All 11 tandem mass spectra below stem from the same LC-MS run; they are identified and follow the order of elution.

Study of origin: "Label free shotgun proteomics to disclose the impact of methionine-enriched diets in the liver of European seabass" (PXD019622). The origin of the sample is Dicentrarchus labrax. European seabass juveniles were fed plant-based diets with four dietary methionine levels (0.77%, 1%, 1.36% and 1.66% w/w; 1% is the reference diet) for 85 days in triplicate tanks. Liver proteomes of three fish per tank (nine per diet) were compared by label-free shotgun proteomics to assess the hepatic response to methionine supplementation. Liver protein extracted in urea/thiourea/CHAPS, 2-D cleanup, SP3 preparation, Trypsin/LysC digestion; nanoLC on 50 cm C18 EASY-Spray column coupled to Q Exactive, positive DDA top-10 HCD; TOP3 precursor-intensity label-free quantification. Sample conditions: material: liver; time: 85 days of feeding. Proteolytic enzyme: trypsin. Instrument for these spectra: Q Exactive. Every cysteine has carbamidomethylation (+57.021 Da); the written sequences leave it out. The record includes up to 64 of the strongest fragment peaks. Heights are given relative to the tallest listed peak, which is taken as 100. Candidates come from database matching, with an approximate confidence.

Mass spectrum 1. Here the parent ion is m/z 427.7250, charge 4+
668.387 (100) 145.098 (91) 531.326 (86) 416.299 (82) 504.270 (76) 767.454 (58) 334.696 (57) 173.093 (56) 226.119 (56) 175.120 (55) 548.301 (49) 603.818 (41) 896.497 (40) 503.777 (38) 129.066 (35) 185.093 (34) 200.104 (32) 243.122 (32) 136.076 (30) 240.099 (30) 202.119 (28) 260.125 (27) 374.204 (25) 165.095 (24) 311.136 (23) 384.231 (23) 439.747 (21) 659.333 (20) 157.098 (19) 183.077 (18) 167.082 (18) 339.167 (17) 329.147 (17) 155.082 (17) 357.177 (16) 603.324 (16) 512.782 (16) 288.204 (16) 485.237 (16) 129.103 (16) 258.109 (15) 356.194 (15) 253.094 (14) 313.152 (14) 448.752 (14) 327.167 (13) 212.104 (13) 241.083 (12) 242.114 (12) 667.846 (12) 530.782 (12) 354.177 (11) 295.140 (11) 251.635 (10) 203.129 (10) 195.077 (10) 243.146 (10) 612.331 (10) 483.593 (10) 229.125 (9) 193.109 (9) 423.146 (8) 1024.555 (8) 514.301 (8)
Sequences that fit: {"TASPQQAQEVHDKLR": 0.99}
PTMs: none
Mass error: +0.5 ppm
Protein: Triosephosphate isomerase (tpi1b, A0A8C4EEL3)
Position in protein: 174-188
What each peak is: a2 145.098; b2-H2O 155.082; int SP-CO 157.098; int SP-H2O 167.082; b2 173.093; y1 175.120; int SP 185.093; int QA 200.104; int PQ 226.119; int QE-H2O 240.099; b3-H2O 242.114; int HD 253.094; int QE 258.109; b3 260.125; y2 288.204; int SPQ-H2O 295.140; int AQE-H2O 311.136; int SPQ 313.152; int AQE 329.147; y5(2+) 334.696; b4-H2O 339.167; int PQQ 354.177; b4 357.177; y6(2+) 384.231; y3 416.299; y7-H2O(2+) 439.747; y7(2+) 448.752; y12(3+) 483.593; b5 485.237; y8-H2O(2+) 503.777; y8-NH3(2+) 504.270; y8(2+) 512.782; y4-NH3 514.301; y4 531.326; y9(2+) 548.301; y10-H2O(2+) 603.324; y10-NH3(2+) 603.818; y10(2+) 612.331; y11-NH3(2+) 667.846; y5 668.387; y6 767.454; y7 896.497; y8 1024.555

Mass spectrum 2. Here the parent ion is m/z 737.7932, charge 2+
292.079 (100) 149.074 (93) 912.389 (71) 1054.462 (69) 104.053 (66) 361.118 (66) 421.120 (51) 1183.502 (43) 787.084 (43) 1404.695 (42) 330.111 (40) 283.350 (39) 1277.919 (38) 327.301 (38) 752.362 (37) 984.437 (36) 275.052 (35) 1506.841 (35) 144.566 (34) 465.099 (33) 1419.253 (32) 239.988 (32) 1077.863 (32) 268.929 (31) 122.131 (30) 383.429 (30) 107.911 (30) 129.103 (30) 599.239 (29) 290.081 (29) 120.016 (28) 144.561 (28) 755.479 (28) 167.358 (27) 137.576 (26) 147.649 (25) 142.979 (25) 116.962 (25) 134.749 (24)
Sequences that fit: {"MCEAACSMNSVSK": 0.90}
PTMs: only the fixed ones
Mass error: -0.1 ppm
Protein: Regulator of microtubule dynamics protein 2 (LOC127379365, A0A8C4FA86)
Position in protein: 380-392
What each peak is: immonium M 104.053; y1-H2O 129.103; b2 292.079; int CEA 361.118; b3 421.120; y7 752.362; y8 912.389; y10 1054.462; y11 1183.502

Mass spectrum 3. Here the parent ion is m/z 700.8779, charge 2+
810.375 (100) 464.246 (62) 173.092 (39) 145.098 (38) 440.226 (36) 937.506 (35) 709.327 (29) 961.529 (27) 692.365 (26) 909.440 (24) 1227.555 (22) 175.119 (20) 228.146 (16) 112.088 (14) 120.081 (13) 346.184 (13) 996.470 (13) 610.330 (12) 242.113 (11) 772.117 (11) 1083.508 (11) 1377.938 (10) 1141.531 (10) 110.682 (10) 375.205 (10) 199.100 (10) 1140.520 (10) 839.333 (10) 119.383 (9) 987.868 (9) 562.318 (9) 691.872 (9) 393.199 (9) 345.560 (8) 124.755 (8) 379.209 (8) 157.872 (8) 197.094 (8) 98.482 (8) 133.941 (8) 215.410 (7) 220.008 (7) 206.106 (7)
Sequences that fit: {"RAPDAVVIDSTTR": 0.99}
PTMs: none
Mass error: -0.5 ppm
Protein: Peroxisomal multifunctional enzyme type 2 (hsd17b4, A0A8C4I4R0)
Position in protein: 485-497
What each peak is: immonium R-NH3 112.088; y1 175.119; b2 228.146; b4 440.226; y4 464.246; b6 610.330; precursor-H2O(2+) 691.872; y6 692.365; b9 937.506; y9 961.529
Likely co-fragmented peptide: TASGSSVTSFEGNR/2 at m/z 700.33, with b2 173.092; y3 346.184; y6 709.327; y7 810.375; y8 909.440; y9 996.470; y10 1083.508; y12 1227.555

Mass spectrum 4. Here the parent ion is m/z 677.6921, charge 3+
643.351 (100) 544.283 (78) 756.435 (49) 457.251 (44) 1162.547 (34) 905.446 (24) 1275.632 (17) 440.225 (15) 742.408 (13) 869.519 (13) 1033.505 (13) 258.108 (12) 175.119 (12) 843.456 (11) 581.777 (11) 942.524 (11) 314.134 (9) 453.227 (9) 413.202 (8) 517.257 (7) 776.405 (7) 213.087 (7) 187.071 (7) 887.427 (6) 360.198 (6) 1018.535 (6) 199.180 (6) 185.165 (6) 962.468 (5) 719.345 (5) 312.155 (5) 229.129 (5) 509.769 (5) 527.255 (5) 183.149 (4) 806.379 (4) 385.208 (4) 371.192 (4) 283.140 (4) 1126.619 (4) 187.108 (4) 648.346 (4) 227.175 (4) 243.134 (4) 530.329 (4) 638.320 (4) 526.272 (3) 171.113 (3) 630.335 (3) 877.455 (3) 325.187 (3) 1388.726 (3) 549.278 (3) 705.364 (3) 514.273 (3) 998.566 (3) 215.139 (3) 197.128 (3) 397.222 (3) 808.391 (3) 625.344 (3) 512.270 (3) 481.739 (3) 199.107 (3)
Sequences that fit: {"AGEPINHSVGAELLVSPGQR": 0.99}
PTMs: none
Mass error: -0.0 ppm
What each peak is: y1 175.119; int GE 187.071; int SV 187.108; int LL-CO 199.180; int EL-CO 215.139; int LL 227.175; y4(2+) 229.129; int EL 243.134; b3 258.108; int PGQ 283.140; int PIN 325.187; y3 360.198; int GAEL 371.192; y4-NH3 440.225; b9(2+) 453.227; y4 457.251; b10(2+) 481.739; b11(2+) 517.257; y5-H2O 526.272; y5-NH3 527.255; y5 544.283; int PINHS 549.278; b12(2+) 581.777; y6-H2O 625.344; b13(2+) 638.320; y6 643.351; y13-NH3(2+) 648.346; b7 719.345; y7 756.435; b8 806.379; y8 869.519; a9 877.455; b9 905.446; b10 962.468; y9 998.566; b11 1033.505; y11 1126.619; b12 1162.547; b13 1275.632; b14 1388.726

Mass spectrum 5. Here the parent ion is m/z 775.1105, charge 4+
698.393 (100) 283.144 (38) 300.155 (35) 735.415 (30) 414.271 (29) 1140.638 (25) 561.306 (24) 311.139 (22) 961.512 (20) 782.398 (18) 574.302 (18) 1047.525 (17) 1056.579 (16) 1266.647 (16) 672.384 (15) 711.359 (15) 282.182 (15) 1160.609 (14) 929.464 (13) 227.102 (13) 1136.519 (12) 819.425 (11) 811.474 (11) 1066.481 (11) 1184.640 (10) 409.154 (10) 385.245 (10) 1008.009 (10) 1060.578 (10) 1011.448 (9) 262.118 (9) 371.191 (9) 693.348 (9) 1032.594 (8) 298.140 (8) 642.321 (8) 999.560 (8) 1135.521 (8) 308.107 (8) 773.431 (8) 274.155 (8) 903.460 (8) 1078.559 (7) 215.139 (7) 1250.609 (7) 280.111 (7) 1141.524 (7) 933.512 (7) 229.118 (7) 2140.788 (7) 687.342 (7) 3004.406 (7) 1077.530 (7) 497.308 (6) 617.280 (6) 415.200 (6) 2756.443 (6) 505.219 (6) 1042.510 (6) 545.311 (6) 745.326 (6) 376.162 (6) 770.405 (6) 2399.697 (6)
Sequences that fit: {"APWGCVGHGSLYHSQSPEAFFAHCPGIK": 0.90}
PTMs: only the fixed ones
Mass error: +0.2 ppm
Protein: 2-oxoisovalerate dehydrogenase subunit beta, mitochondrial (bckdhb, A0A8C4E114)
Position in protein: 184-211
What each peak is: y4 414.271; b10(2+) 505.219; y5 574.302; y12(2+) 687.342; y6 711.359; y7 782.398; y8 929.464; b19(2+) 1011.448

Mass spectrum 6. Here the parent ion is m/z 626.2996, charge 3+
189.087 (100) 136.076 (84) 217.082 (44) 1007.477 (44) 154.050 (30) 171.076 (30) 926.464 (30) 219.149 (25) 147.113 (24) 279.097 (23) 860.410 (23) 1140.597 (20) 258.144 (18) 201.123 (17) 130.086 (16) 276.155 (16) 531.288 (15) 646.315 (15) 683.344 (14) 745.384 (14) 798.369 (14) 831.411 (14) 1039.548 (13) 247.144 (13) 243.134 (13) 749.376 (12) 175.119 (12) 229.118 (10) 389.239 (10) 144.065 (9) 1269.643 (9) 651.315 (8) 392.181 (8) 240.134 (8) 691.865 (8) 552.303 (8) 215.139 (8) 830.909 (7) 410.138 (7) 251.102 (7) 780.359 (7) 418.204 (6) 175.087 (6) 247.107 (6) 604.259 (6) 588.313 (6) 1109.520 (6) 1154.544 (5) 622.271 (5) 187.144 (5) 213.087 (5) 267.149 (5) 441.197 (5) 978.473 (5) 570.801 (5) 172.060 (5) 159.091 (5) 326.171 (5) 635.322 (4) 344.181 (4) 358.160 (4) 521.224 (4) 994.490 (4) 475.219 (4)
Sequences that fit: {"SEYDLETIKDMYLEK": 0.99}
PTMs: none
Mass error: -2.2 ppm
What each peak is: y1-NH3 130.086; immonium Y 136.076; y1 147.113; int TI-CO 187.144; a2 189.087; int DL-CO 201.123; int TI 215.139; b2 217.082; int DL 229.118; int LE 243.134; int YD-CO 251.102; y2-H2O 258.144; y2 276.155; int YD 279.097; int LET-H2O 326.171; int LET 344.181; int DLE 358.160; y3 389.239; int YDL 392.181; int DMY 410.138; int EYDL 521.224; y4 552.303; y9(2+) 570.801; y10(2+) 635.322; y5 683.344; y11(2+) 691.865; y12(2+) 749.376; y6-H2O 780.359; y6 798.369; y13(2+) 830.909; y13(2+) 13C 831.411; y7 926.464; y8 1039.548; y9 1140.597; y10 1269.643

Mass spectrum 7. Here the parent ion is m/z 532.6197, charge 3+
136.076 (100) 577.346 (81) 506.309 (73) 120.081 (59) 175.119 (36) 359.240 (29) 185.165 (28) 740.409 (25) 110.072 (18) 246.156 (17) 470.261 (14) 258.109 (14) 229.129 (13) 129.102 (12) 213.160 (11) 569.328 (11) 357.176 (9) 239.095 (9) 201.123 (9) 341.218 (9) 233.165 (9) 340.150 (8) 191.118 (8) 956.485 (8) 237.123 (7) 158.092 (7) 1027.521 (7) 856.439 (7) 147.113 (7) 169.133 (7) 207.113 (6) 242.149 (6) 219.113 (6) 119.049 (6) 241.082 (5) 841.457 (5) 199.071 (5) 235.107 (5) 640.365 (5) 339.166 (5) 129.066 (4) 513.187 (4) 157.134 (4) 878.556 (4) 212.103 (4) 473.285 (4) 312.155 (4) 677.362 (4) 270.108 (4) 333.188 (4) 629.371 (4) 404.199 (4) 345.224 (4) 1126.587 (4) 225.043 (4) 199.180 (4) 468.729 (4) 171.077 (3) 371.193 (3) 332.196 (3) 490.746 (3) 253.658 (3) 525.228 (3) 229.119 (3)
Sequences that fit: {"VIQEVADTYAFIAR": 0.99}
PTMs: none
Mass error: +1.1 ppm
Protein: Prolyl endopeptidase (prep, A0A8C4HGG4)
Position in protein: 723-736
What each peak is: immonium F 120.081; immonium Y 136.076; y1-NH3 158.092; y1 175.119; a2 185.165; int AF-CO 191.118; int EV-CO 201.123; int YA-CO 207.113; b2 213.160; int AF 219.113; int EV 229.119; y2-NH3 229.129; int YA 235.107; int IQ 242.149; y2 246.156; y4(2+) 253.658; int QE 258.109; int AFI 332.196; int QEV-H2O 339.166; b3 341.218; int QEV 357.176; y3 359.240; int IQE 371.193; b4 470.261; y4 506.309; b5 569.328; y5 577.346; b6 640.365; y6 740.409; y7 841.457; b8 856.439; y8 956.485; y9 1027.521; y10 1126.587

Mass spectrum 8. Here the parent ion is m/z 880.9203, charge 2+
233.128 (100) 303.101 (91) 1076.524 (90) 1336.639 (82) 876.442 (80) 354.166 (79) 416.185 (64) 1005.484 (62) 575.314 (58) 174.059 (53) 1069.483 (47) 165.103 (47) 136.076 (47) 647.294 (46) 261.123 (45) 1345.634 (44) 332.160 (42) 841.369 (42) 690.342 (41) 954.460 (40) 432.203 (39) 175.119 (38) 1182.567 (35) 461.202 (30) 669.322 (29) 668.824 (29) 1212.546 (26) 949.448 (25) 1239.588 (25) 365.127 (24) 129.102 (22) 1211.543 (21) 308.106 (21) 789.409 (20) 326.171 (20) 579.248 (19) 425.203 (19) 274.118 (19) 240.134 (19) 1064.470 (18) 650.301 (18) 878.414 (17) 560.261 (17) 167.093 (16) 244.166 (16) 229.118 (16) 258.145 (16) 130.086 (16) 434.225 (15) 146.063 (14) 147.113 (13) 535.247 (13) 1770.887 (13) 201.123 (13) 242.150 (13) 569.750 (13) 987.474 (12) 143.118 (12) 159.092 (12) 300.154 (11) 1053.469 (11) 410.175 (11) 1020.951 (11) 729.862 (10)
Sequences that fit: {"[Gln->pyro-Glu]-QELAPYAESVDSEALR": 0.99}
PTMs: cyclisation to pyroglutamate on the N-terminus
Mass error: -0.2 ppm
Protein: Apolipoprotein A-IV (A0A8C4DD04)
Position in protein: 169-184
What each peak is: immonium Y 136.076; y1 175.119; a3 326.171; int APY 332.160; b3 354.166; b4 425.203; int PYAE 461.202; y5 575.314; y12(2+) 668.824; y12(2+) 13C 669.322; y6 690.342; y7 789.409; y8 876.442; y9-H2O 987.474; y9 1005.484; y10 1076.524; y11 1239.588; y12 1336.639

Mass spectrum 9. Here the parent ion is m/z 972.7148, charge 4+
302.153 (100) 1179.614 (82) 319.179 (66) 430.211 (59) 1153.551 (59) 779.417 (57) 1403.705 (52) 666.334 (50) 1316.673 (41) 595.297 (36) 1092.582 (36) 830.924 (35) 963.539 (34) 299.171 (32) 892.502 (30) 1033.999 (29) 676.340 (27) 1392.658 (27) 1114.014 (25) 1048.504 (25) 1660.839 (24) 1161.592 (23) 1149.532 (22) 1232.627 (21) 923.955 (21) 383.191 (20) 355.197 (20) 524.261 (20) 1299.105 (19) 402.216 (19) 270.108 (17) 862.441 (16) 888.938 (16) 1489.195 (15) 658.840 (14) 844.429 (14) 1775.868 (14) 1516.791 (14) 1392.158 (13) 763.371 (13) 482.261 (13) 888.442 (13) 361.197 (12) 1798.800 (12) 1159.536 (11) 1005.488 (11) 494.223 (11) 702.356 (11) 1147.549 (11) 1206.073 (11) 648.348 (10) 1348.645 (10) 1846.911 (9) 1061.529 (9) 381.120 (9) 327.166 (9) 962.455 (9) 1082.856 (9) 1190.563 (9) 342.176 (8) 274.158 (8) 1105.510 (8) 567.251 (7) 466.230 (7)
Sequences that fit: {"MGLQPDGIVGHSVGELACGYADGSLSHSEAILAAYWR": 0.99}
PTMs: only the fixed ones
Mass error: -2.7 ppm
What each peak is: int PDG 270.108; a3 274.158; int GLQ 299.171; b3 302.153; y2 361.197; int CGY 381.120; int PDGI 383.191; a4 402.216; b4 430.211; int PDGIV 482.261; y3 524.261; y4 595.297; y11(2+) 658.840; y5 666.334; y12(2+) 702.356; y6 779.417; y15(2+) 830.924; y16(2+) 888.442; y16(2+) 13C 888.938; y7 892.502; y17(2+) 923.955; y8 963.539; y18(2+) 1005.488; y19(2+) 1033.999; y31(3+) 1082.856; y9 1092.582; b22-H2O(2+) 1105.510; y20(2+) 1114.014; y21(2+) 1149.532; y33(3+) 1153.551; y10-H2O 1161.592; y10 1179.614; y22(2+) 1206.073; y24(2+) 1299.105; y11 1316.673; y26(2+) 1392.158; y26(2+) 13C 1392.658; y12 1403.705; y28(2+) 1489.195; y13 1516.791; y15 1660.839; y16 1775.868; y17 1846.911

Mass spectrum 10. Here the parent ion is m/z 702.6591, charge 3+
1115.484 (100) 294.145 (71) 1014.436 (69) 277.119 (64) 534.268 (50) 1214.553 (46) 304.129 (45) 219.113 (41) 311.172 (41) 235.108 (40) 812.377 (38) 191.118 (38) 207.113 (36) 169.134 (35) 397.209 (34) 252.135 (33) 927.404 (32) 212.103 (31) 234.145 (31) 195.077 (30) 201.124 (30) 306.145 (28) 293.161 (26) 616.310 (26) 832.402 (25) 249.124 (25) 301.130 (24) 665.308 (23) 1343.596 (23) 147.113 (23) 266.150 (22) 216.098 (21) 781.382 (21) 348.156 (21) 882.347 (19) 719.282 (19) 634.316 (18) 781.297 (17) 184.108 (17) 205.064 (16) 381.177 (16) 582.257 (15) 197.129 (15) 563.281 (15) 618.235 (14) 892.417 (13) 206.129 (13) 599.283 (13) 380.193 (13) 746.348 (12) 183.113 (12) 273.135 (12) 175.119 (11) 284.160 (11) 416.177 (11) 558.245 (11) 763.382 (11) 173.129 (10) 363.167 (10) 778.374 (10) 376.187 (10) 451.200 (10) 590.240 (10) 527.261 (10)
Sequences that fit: {"NPVSFAFEVTSDFMHYSK": 0.99}
PTMs: none
Mass error: -0.5 ppm
What each peak is: y1 147.113; int PV-CO 169.134; int VT-CO 173.129; int VT-H2O 183.113; a2 184.108; int FA-CO 191.118; b2-NH3 195.077; int PV 197.129; int VT 201.124; int SF-CO 207.113; b2 212.103; int FA 219.113; y2 234.145; int SF 235.108; int FE-CO 249.124; int PVS-H2O 266.150; int HY-CO 273.135; int FE 277.119; int PVS 284.160; b3-H2O 293.161; b3-NH3 294.145; int HY 301.130; int SFA 306.145; b3 311.172; int AFE 348.156; int FEV 376.187; b4-H2O 380.193; b4-NH3 381.177; y3 397.209; int FMH 416.177; b5-H2O 527.261; y4 534.268; y9(2+) 558.245; b6-NH3 599.283; b6 616.310; y5 665.308; b7-NH3 746.348; b7 763.382; y6 812.377; b8 892.417; y7 927.404; y8 1014.436; y9 1115.484; y10 1214.553; y11 1343.596

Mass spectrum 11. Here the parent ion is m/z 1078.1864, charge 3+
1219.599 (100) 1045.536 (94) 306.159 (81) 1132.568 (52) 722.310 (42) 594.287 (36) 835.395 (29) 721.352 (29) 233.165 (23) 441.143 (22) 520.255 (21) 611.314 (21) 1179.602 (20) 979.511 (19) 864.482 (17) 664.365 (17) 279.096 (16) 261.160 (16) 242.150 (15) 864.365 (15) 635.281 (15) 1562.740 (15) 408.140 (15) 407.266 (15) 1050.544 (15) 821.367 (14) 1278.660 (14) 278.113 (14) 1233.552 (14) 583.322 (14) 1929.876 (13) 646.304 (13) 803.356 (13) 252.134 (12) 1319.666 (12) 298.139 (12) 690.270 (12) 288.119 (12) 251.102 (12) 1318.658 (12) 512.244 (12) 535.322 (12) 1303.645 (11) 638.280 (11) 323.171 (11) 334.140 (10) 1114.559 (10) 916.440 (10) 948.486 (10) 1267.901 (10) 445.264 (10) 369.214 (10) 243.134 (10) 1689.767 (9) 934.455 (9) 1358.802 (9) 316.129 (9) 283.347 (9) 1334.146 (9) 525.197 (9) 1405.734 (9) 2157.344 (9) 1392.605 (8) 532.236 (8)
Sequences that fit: {"IFEGSDATLQLQGFYDEVSSPLLSDVDMR": 0.99}
PTMs: none
Mass error: +2.8 ppm
What each peak is: a2 233.165; int LQ 242.150; int YD-CO 251.102; b2 261.160; int YD 279.096; int DAT 288.119; y2 306.159; int FEG-H2O 316.129; int FEG 334.140; int YDE 408.140; y4 520.255; y5 635.281; y6 722.310; b8-H2O 803.356; b8 821.367; y7 835.395; b9-H2O 916.440; b9 934.455; y8 948.486; y9 1045.536; y10-H2O 1114.559; y10 1132.568; y11 1219.599; b12 1303.645; y12 1318.658; y12 13C 1319.666; y14 1562.740; y17 1929.876